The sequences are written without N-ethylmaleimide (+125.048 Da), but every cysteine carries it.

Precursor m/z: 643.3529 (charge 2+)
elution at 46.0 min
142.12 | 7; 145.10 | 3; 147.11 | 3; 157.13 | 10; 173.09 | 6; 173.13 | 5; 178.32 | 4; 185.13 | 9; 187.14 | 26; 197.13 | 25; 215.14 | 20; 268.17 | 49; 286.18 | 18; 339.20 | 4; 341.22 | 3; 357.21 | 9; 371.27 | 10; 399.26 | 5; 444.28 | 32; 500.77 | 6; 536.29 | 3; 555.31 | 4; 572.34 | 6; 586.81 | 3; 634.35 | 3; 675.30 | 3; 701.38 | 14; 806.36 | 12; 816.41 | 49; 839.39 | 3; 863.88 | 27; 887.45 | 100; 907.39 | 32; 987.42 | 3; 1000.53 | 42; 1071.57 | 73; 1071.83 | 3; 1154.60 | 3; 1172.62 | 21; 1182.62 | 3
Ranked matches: {"ITALADEQPSLK": "99%"}
Formula: C56H96N14O20
Calculated monoisotopic mass: 1284.6925 Da
Mass error: -1.0 ppm
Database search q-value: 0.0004
Observed mass: 1284.691 Da
Stretches of unproven order: P9-L11
Peak labels: 145.10 is int TA-CO, 147.11 is y1, 157.13 is int AL-CO, 173.09 is int TA, 185.13 is int AL, 187.14 is a2, 197.13 is b2-H2O, 215.14 is b2, 268.17 is b3-H2O, 286.18 is b3, 357.21 is int TALA, 371.27 is a4, 399.26 is b4, 444.28 is y4, 500.77 is y9 2+, 536.29 is y10 2+, 555.31 is y5-NH3, 572.34 is y5, 586.81 is y11 2+, 634.35 is prec-H2O 2+, 701.38 is y6, 816.41 is y7, 887.45 is y8, 1000.53 is y9, 1071.57 is y10, 1154.60 is y11-H2O, 1172.62 is y11

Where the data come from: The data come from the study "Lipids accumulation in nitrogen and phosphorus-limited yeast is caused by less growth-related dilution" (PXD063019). Species listed for the study: Yarrowia lipolytica and Rhodotorula toruloides. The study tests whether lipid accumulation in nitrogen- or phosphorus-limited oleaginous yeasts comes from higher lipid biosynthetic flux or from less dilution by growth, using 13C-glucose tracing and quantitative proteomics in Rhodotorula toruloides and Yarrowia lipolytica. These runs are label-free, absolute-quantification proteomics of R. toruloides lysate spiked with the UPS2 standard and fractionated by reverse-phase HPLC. Experimental condition: strain: IFO0880; material: cells; method: label-free data-dependent acquisition, Orbitrap Fusion Lumos. Protease used: trypsin. Fragmentation was carried out by HCD.